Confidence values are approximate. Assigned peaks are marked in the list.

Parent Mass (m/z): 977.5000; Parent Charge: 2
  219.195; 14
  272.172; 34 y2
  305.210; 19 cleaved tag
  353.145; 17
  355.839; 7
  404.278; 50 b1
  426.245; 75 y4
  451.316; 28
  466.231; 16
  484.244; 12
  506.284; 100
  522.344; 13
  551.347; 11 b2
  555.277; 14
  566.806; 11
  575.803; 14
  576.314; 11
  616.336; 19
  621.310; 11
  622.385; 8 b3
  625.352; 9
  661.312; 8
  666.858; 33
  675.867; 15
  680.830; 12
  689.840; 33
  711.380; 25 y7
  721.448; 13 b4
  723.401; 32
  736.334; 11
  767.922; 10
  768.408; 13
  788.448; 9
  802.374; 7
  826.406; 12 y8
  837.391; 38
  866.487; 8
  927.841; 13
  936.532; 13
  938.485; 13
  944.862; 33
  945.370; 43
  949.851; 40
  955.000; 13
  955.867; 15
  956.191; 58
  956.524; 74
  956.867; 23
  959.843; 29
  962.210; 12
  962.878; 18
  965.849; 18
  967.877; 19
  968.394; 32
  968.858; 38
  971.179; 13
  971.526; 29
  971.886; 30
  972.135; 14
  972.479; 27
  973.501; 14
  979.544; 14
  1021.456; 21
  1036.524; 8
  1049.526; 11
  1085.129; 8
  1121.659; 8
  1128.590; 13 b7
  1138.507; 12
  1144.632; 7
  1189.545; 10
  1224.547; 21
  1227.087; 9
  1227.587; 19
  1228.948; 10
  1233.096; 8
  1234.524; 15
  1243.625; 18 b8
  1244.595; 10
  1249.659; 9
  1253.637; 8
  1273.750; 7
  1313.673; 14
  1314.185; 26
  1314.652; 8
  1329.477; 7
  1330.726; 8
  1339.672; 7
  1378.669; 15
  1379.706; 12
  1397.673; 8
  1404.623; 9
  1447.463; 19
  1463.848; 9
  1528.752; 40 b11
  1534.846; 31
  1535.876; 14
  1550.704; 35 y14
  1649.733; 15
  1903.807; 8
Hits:
* [+304.2054]-VFAVEYDDGIDGPPR	firm, 99%
Elemental formula: C81[13C]7H132N21[15N]O28 | Theoretical neutral mass: 1952.9787 Da | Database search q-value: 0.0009 | Residues whose order the peaks leave open: E5-D7, G9-D11, G12-P13, P14-R15

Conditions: The biological source of the sample is Phaeodactylum tricornutum. Sample details: material: cells. The digest was prepared with trypsin. The instrument used was LTQ Orbitrap Velos.